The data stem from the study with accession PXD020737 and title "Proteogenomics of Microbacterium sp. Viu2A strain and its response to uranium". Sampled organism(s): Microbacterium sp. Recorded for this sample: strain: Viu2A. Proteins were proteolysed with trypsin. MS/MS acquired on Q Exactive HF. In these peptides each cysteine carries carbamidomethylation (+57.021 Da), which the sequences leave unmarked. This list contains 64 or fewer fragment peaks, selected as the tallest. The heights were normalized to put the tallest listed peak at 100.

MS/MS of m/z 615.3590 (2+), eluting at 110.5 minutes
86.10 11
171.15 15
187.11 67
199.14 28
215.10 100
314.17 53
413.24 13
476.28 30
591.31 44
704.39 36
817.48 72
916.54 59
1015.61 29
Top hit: DVVVLLDSITR (0.99)
PTMs: none | Formula: C54H96N14O18 | Calculated monoisotopic mass: 1228.7027 Da | Precursor error: +0.6 ppm | Matched intensity: 100% | Measured neutral mass: 1228.703 Da
Assigned peaks: b2 215.10; y7 817.48; a2 187.11; y8 916.54; b3 314.17; y5 591.31; y6 704.39; y4 476.28; y9 1015.61; internal VV 199.14; internal VV-CO 171.15; b4 413.24; Imm-L/I 86.10